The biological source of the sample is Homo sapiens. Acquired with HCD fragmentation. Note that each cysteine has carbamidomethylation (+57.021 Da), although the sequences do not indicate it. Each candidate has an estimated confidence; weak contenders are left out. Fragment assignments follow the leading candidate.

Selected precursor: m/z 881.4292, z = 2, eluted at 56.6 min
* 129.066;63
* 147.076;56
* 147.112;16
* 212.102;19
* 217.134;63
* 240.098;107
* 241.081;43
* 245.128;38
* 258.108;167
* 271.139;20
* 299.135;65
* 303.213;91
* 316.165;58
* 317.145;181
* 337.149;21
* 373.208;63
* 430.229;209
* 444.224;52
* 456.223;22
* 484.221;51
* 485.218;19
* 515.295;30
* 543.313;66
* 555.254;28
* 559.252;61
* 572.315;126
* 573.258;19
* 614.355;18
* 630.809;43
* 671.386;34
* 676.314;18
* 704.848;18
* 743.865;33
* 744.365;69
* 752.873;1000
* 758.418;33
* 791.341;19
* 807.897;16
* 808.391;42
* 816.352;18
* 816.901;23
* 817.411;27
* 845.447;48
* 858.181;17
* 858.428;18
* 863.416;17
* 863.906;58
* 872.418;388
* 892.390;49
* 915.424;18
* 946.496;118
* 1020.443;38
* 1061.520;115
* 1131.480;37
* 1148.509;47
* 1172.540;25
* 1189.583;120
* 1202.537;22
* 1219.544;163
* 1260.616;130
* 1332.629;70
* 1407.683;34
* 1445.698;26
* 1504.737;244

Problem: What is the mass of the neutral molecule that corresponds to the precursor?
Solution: 1760.844 Da, from (m/z − 1.00728) × 2.

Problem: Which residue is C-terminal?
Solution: Lysine [K].

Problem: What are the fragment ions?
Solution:
147.11 y_1+
217.13 PF-CO internal
240.10 b_2-H2O+
241.08 b_2-NH3+
245.13 PF internal
258.11 b_2+
303.21 y_2+
316.17 PFA internal
337.15 b_3-H2O+
444.22 QPFA internal
484.22 b_4-H2O+
515.30 y_4+
555.25 b_5-H2O+
559.25 PFAQD internal
572.32 y_5+
630.81 y_12++
671.39 y_6+
743.87 y_14-H2O++
744.37 y_14-NH3++
752.87 y_14++
758.42 y_7+
807.90 y_15-H2O++
808.39 y_15-NH3++
816.35 b_7+
816.90 y_15++
845.45 y_8+
872.42 precursor-H2O++
946.50 y_9+
1061.52 y_10+
1189.58 y_11+
1260.62 y_12+
1407.68 y_13+
1504.74 y_14+

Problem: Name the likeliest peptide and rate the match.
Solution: EQPFAQDTSSVGPDRK - 0.90

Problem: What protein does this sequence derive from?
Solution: Scaffold attachment factor B1 (SAFB, Q15424), residues 238 to 253 (not unique: other genes encoding it, 1).

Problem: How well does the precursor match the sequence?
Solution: The theoretical m/z is 881.4237, which gives an error of +6.2 ppm.

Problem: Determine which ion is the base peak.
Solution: m/z 752.873 corresponds to y_14++, i.e. the last 14 residues (PFAQDTSSVGPDRK), charge 2+.

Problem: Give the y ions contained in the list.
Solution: y1, y2, y4, y5, y6, y7, y8, y9, y10, y11, y12, y13, y14 and y15.